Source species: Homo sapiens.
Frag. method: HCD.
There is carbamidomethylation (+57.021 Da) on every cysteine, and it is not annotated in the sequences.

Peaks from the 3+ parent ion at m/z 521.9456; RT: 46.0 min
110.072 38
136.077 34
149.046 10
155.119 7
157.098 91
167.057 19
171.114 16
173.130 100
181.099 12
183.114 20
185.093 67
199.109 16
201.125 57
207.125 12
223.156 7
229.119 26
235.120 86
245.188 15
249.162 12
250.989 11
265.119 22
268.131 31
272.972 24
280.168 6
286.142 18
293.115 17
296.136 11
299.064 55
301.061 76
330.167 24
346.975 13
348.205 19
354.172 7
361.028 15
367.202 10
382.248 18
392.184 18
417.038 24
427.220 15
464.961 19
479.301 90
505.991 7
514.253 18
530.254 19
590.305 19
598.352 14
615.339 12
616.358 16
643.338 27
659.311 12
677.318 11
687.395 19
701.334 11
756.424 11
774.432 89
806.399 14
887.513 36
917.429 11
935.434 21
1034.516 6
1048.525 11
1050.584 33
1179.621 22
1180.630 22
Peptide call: SPTVEYISAHPHIL (0.99)
Precursor mass error: +3.6 ppm; From protein: Calcium-binding protein 39-like (CAB39L, Q9H9S4); Location: 113-126; Organism: Homo sapiens; Precursor neutral mass: 1562.815 Da; Order not shown by the fragments: S1-P2
Peak identities: 110.07 imm H | 136.08 imm Y | 157.10 a2 | 171.11 PT-CO internal | 173.13 TV-CO internal | 181.10 PT-H2O internal | 183.11 TV-H2O internal | 185.09 b2 | 199.11 PT internal | 201.13 TV internal | 207.13 HP-CO internal | 229.12 VE internal | 235.12 HP internal | 245.19 y2 | 265.12 EY-CO internal | 268.13 b3-H2O | 286.14 b3 | 293.12 EY internal | 296.14 SAH internal | 330.17 TVE internal | 348.21 PHI internal | 367.20 b4-H2O | 382.25 y3 | 392.18 VEY internal | 427.22 PTVE internal | 479.30 y4 | 514.25 b5 | 616.36 y5 | 659.31 b6-H2O | 677.32 b6 | 687.40 y6 | 756.42 y7-H2O | 774.43 y7 | 887.51 y8 | 1050.58 y9 | 1179.62 y10 | 1180.63 y10 iso1